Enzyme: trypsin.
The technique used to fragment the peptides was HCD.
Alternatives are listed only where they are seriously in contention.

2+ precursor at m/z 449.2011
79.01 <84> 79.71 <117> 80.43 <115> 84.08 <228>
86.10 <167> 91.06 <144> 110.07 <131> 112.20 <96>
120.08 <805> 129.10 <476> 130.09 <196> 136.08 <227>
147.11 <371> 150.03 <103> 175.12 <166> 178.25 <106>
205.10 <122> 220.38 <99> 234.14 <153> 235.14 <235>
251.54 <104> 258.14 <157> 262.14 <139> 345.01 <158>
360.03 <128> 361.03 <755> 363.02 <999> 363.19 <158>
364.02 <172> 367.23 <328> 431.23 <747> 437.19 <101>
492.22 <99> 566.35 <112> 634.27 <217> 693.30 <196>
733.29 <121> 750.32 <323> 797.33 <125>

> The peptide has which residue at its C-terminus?
It is lysine (K).

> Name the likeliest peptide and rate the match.
  FGNSESEK | high, 99%

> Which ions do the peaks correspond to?
147.11 (y1 +K), 363.19 (y3 +SE), 492.22 (y4 +E), 693.30 (y6 +NS), 750.32 (y7 +G), 205.10 (b2 +FG), 129.10 (y1-H2O), 130.09 (y1-NH3), 258.14 (y2-H2O), 733.29 (y7-NH3), 84.08 (imm(K-NH3)), 120.08 (imm(F))

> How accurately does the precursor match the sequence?
Against the calculated m/z of 449.2011, the error is +0.1 ppm.

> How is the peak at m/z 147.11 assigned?
m/z 147.11 is assigned as y1, that is, the last residue (K), charge 1+.